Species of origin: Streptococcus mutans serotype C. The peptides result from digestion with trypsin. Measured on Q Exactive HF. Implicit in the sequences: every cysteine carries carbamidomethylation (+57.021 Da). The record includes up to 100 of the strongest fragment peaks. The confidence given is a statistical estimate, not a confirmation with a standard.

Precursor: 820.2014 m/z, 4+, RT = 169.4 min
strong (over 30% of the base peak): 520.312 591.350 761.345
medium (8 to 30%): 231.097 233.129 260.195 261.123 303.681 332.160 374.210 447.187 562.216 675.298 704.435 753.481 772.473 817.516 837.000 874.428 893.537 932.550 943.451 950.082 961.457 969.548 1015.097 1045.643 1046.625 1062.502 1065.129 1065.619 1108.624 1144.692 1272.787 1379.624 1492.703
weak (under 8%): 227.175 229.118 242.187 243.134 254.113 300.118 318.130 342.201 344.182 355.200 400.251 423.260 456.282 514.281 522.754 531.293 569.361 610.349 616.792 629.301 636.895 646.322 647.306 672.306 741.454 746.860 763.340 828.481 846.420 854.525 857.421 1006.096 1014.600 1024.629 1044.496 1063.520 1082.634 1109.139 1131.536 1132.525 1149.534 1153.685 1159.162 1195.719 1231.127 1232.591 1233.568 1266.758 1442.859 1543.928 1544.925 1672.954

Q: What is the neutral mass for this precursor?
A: M = (m/z − 1.00728) × 4 = 3276.776 Da.

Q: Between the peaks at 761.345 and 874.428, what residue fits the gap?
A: The gap amounts to 113.083; the matching residue is leucine or isoleucine (L/I) at residue mass 113.084.

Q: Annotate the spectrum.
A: 227.175 = int IL, 229.118 = int DL, 231.097 = int TE, 233.129 = int PY-CO, 242.187 = y2-H2O, 243.134 = int EI, 260.195 = y2, 261.123 = int PY, 300.118 = int STE-H2O, 318.130 = int STE, 332.160 = int PSF, 342.201 = int IDL, 344.182 = int TEI, 400.251 = int TGIK, 423.260 = y3, 447.187 = int PSFD, 456.282 = int KVID, 520.312 = y4, 522.754 = b10-H2O²⁺, 531.293 = b5, 562.216 = int PSFDD, 591.350 = y5, 616.792 = b12-H2O²⁺, 629.301 = b6-NH3, 636.895 = y11²⁺, 646.322 = b6, 675.298 = int PSFDDL, 704.435 = y6, 746.860 = b14²⁺, 761.345 = b7, 772.473 = y14²⁺, 817.516 = y7, 828.481 = y15-NH3²⁺, 837.000 = y15²⁺, 874.428 = b8, 893.537 = y16²⁺, 932.550 = y8, 943.451 = b9-H2O, 950.082 = y17²⁺, 961.457 = b9, 1006.096 = y18-NH3²⁺, 1014.600 = y18²⁺, 1015.097 = y18²⁺+i, 1044.496 = b10-H2O, 1045.643 = y9, 1062.502 = b10, 1065.129 = y19²⁺, 1108.624 = y20²⁺, 1131.536 = b11-H2O, 1132.525 = b11-NH3, 1144.692 = y10, 1149.534 = b11, 1159.162 = y21²⁺, 1231.127 = b23²⁺, 1232.591 = b12-H2O, 1233.568 = b12-NH3, 1272.787 = y11, 1379.624 = b13, 1492.703 = b14, 1543.928 = y14, 1544.925 = y14+i

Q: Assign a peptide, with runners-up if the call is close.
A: KAPSFDDLSTSTEILETGIKVIDLLAPYLK (confidence 0.99)

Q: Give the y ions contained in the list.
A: y2, y3, y4, y5, y6, y7, y8, y9, y10, y11, y14, y15, y16, y17, y18, y19, y20 and y21.

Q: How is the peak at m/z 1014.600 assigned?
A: The ion at m/z 1014.600 is y18²⁺, corresponding to the last 18 residues (EILETGIKVIDLLAPYLK), charge 2+.

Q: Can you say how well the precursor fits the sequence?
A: Expected m/z 820.2009; deviation +0.6 ppm.

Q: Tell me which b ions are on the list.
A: b5, b6, b7, b8, b9, b10, b11, b13, b14 and b23.